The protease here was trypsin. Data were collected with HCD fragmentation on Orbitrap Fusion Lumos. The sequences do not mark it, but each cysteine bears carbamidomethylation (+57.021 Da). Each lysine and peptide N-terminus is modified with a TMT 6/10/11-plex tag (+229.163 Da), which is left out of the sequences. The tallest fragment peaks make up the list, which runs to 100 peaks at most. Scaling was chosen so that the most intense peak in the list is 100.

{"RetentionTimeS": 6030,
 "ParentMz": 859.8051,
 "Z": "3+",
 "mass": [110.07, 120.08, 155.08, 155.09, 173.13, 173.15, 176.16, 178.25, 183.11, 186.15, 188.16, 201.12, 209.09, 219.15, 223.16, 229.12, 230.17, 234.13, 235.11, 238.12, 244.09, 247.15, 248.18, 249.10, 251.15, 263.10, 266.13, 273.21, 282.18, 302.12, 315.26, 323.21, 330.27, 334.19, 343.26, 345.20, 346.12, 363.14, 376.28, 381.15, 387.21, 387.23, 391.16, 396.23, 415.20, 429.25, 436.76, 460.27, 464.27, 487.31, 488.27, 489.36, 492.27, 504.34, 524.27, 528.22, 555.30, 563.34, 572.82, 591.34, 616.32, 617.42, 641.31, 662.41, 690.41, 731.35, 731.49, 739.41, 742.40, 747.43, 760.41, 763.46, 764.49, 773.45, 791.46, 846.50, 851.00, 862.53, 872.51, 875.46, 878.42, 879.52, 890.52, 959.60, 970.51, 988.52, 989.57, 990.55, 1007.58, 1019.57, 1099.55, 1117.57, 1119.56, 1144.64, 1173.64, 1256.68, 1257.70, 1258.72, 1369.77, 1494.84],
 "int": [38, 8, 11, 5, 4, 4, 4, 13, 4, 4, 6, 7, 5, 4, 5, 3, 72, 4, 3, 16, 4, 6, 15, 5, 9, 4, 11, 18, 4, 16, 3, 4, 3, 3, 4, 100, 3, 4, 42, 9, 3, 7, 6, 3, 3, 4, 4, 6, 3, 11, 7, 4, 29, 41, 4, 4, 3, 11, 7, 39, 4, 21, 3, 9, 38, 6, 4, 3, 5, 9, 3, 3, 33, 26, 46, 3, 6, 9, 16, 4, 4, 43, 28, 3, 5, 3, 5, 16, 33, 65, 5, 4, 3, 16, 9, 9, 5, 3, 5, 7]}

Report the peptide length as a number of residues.
A total of 18 residues.

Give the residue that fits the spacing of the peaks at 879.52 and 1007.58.
For a gap of 128.06, the match is glutamine (Q), with residue mass 128.06.

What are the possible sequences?
1. N[Deamidated]FVVTVEPGM[Oxidation]LHQDFIQK (confidence 0.85)
2. N[Deamidated]FVVTVEP[Oxidation]GMLHQDFIQK (confidence 0.10)
Localization is not certain.

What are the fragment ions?
| m/z | ion |
|---|---|
| 110.07 | Imm-H |
| 120.08 | Imm-F |
| 155.08 | int PG |
| 173.13 | int VT-CO |
| 183.11 | int VT-H2O |
| 201.12 | int VT |
| 219.15 | int FV-CO |
| 223.16 | int LH-CO |
| 229.12 | int VE |
| 230.17 | cleaved tag |
| 235.11 | int DF-CO |
| 244.09 | int QD |
| 247.15 | int FV |
| 251.15 | int LH |
| 263.10 | int DF |
| 266.13 | int HQ |
| 302.12 | int PGM[Oxidation] |
| 345.20 | b1 |
| 376.28 | y1 |
| 381.15 | int HQD |
| 391.16 | int QDF |
| 415.20 | int PGM[Oxidation]L |
| 464.27 | a2 |
| 487.31 | y2-NH3 |
| 492.27 | b2 |
| 504.34 | y2 |
| 528.22 | int HQDF |
| 563.34 | a3 |
| 572.82 | y7(2+) |
| 591.34 | b3 |
| 617.42 | y3 |
| 662.41 | a4 |
| 690.41 | b4 |
| 763.46 | a5 |
| 764.49 | y4 |
| 773.45 | b5-H2O |
| 791.46 | b5 |
| 862.53 | a6 |
| 872.51 | b6-H2O |
| 879.52 | y5 |
| 890.52 | b6 |
| 989.57 | y6-H2O |
| 990.55 | y6-NH3 |
| 1007.58 | y6 |
| 1019.57 | b7 |
| 1144.64 | y7 |
| 1173.64 | b9 |
| 1256.68 | b10-CH4SO |
| 1369.77 | b11-CH4SO |
| 1494.84 | y11-CH4SO |